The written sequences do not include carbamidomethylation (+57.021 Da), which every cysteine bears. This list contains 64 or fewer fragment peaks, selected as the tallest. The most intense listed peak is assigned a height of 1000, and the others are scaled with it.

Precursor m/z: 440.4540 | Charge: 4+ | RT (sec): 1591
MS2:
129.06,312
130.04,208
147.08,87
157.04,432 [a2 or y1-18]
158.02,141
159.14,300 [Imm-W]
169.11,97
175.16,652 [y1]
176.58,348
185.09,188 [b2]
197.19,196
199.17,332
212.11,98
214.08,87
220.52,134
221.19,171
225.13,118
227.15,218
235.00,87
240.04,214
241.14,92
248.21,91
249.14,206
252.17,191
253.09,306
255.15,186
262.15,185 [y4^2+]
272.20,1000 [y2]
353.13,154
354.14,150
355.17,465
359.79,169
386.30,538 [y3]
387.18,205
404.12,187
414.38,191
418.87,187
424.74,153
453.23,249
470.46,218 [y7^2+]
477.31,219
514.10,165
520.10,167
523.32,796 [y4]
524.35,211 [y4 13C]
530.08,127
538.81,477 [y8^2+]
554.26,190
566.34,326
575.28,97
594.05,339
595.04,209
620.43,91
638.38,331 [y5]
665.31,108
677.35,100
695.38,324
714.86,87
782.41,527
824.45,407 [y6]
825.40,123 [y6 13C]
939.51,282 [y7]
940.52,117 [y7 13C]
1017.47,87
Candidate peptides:
1. SPEQIQHDWDHNPR (very strong)
Chemical formula: C75H107N25O25; Monoisotopic mass: 1757.7870 Da; From protein: Isocitrate lyase (icl, I7G4E1)

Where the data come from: Source organism: Mycolicibacterium smegmatis. Recorded for this sample: material: whole cells; medium: Middlebrook 7H9; time: mid-exponential phase (OD600 0.8); genotype: wild type. Digest: trypsin. Mass spectrometer: Orbitrap Fusion. The fragment scans are low resolution (about ±0.5 m/z).